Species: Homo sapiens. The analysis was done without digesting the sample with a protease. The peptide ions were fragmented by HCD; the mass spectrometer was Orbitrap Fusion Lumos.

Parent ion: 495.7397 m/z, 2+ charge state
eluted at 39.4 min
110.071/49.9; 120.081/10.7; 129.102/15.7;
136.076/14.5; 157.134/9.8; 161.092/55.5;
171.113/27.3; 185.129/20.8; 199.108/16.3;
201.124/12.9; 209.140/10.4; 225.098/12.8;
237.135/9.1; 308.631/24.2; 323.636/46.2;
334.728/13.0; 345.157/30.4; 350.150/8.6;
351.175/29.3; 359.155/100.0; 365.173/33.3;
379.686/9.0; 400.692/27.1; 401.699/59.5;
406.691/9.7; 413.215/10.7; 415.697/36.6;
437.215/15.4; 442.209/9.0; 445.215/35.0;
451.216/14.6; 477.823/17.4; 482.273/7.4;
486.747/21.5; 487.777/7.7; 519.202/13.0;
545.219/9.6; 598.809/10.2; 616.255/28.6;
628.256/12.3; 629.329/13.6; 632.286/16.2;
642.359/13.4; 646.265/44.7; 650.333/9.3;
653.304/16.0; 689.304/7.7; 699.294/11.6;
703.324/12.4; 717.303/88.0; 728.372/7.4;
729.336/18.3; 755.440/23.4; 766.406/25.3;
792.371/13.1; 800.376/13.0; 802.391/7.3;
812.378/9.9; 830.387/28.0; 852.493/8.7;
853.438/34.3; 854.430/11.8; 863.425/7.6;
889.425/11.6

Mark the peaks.
161.092 [y2+ +AA], 482.273 [y5+ +HAL], 792.371 [y7+ +YM(+15.99)], 889.425 [y8+ +P], 445.215 [y8++], 199.108 [b2+ +TP], 646.265 [b5+ +YM(+15.99)H], 323.636 [b5++], 717.303 [b6+ +A], 359.155 [b6++], 830.387 [b7+ +L], 415.697 [b7++], 451.216 [b8++ +A], 728.372 [y7-CH4SO+], 413.215 [y8-CH4SO++], 628.256 [b5-H2O+], 653.304 [b6-CH4SO+], 699.294 [b6-H2O+], 350.150 [b6-H2O++], 812.378 [b7-H2O+], 406.691 [b7-H2O++], 442.209 [b8-H2O++], 171.113 [a2+], 689.304 [a6+], 802.391 [a7+], 157.134 [internal AL-CO], 185.129 [internal AL], 519.202 [internal YM(+15.99)HA], 545.219 [internal PYM(+15.99)H], 616.255 [internal PYM(+15.99)HA], 729.336 [internal PYM(+15.99)HAL], 110.071 [immonium H], 136.076 [immonium Y]

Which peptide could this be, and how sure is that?
TPYM(+15.99)HALAA
Conf.: 99%

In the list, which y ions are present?
y2, y5, y7 and y8.

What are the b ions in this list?
b2, b5, b6, b7 and b8.

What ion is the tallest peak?
The ion b6++ gives the peak at m/z 359.155; it corresponds to the first 6 residues (TPYMHA), charge 2+.

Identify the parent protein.
Guanidinoacetate N-methyltransferase (GAMT, Q14353), residues 47 to 55.